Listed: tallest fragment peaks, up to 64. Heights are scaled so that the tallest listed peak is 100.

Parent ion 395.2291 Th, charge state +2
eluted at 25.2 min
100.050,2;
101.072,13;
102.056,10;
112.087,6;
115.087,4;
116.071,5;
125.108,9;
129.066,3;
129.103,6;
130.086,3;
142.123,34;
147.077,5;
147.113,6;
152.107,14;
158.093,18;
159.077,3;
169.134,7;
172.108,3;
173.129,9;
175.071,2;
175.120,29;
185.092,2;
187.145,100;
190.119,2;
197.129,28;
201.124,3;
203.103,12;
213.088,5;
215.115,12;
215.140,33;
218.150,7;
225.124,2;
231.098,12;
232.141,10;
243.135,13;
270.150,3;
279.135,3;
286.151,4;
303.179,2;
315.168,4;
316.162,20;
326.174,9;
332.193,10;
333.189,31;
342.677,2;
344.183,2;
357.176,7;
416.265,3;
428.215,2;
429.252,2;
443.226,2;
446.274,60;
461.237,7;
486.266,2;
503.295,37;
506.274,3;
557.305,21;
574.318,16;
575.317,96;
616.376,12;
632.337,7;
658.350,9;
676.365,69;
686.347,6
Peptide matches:
- LTELTGR: very high, 99%
Molecular formula: C33H60N10O12
Theoretical neutral mass: 788.4392 Da
Error: +5.6 ppm
Intensity explained: 69%
Backbone bonds with an ion: 6 of 6
Precursor neutral mass: 788.444 Da
Marked peaks:
- y1, 175.120
- y2, 232.141
- y3, 333.189
- y4, 446.274
- y5, 575.317
- y6, 676.365
- b2, 215.140
- b3, 344.183
- y1-NH3, 158.093
- y2-NH3, 215.115
- y3-NH3, 316.162
- y5-H2O, 557.305
- y6-H2O, 658.350
- b2-H2O, 197.129
- b3-H2O, 326.174
- a2, 187.145
- int(TG), 159.077
- int(TE-CO), 203.103
- int(TE-H2O), 213.088
- int(EL-H2O), 225.124
- int(TE), 231.098
- int(EL), 243.135
- E immonium, 102.056
- R-NH3 immonium, 112.087

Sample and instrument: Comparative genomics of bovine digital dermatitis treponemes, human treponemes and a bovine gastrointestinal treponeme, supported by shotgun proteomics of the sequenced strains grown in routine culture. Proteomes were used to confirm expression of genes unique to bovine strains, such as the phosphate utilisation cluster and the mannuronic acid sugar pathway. Enzyme: trypsin. Analysis was carried out on Q Exactive.